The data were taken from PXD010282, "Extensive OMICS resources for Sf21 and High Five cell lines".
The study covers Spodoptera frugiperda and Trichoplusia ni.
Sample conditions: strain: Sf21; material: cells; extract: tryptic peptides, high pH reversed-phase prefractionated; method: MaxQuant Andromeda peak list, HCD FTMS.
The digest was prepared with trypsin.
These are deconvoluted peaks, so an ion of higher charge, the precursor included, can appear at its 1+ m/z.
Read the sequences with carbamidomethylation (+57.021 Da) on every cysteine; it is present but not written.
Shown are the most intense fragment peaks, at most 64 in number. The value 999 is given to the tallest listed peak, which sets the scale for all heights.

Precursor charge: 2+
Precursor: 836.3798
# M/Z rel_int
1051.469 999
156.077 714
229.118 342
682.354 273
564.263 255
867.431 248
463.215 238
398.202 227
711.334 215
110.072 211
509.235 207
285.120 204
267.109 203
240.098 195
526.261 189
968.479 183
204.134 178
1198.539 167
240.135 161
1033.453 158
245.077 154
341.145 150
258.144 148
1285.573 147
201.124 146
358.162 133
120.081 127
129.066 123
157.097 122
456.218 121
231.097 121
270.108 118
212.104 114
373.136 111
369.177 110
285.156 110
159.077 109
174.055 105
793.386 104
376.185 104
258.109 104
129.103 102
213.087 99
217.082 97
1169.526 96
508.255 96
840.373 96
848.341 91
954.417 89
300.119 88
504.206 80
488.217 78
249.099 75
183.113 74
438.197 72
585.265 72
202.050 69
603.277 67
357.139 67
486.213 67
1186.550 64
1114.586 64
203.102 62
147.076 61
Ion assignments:
m/z 204.13: y2 +GK
m/z 376.19: y4 +GD
m/z 463.22: y5 +S
m/z 564.26: y6 +T
m/z 711.33: y7 +F
m/z 840.37: y8 +E
m/z 954.42: y9 +N
m/z 1051.47: y10 +P
m/z 1198.54: y11 +F
m/z 1285.57: y12 +S
m/z 157.10: b2 +VG
m/z 258.14: b3 +T
m/z 1033.45: y10-H2O
m/z 240.14: b3-H2O
m/z 369.18: b4-H2O
m/z 603.28: b6-H2O
m/z 129.10: a2
m/z 341.15: internal PNE
m/z 488.22: internal FPNE
m/z 120.08: F immonium
Ranked matches:
#1 VGTESFPNEFTSGDGK (near certain, 99%)
PTMs: none; Molecular formula: C72H106N18O28; Calculated monoisotopic mass: 1670.7424 Da; Mass error: +1.6 ppm; Share of listed intensity explained: 37%; Backbone bonds with an ion: 12 of 15; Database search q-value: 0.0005; Order not shown by the fragments: V1-G2, G13-D14, G15-K16